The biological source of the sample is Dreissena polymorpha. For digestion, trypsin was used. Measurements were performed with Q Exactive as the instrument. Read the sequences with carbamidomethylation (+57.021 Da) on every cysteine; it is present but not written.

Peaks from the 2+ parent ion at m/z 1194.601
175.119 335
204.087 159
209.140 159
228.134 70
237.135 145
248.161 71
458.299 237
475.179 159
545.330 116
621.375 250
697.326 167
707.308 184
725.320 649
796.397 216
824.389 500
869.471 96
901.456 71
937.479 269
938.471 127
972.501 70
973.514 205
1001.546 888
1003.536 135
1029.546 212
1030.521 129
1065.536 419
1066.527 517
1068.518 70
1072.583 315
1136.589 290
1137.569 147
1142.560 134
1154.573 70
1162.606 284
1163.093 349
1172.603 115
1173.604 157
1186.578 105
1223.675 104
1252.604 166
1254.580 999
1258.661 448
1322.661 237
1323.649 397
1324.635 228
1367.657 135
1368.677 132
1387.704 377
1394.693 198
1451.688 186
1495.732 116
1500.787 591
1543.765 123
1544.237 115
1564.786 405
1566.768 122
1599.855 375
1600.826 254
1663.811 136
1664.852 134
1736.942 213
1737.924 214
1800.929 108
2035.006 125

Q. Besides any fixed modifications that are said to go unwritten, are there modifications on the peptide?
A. Yes, report oxidation on M14.

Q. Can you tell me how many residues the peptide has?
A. 21 residues.

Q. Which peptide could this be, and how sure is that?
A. TSDNGIHVLEWAPM(ox)AEGIYLR (0.90)

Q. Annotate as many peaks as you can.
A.
ion	m/z
y1	175.119
y5	621.375
y9	1065.536
y10	1136.589
y11	1322.661
y12	1451.688
y13	1564.786
y15	1800.929
b5	475.179
b7	725.320
b8	824.389
b9	937.479
b10	1066.527
b11	1252.604
b12	1323.649
y9-CH4SO	1001.546
y10-CH4SO	1072.583
y11-CH4SO	1258.661
y12-CH4SO	1387.704
y13-CH4SO	1500.787
y14-CH4SO	1599.855
b7-H2O	707.308
a7	697.326
a8	796.397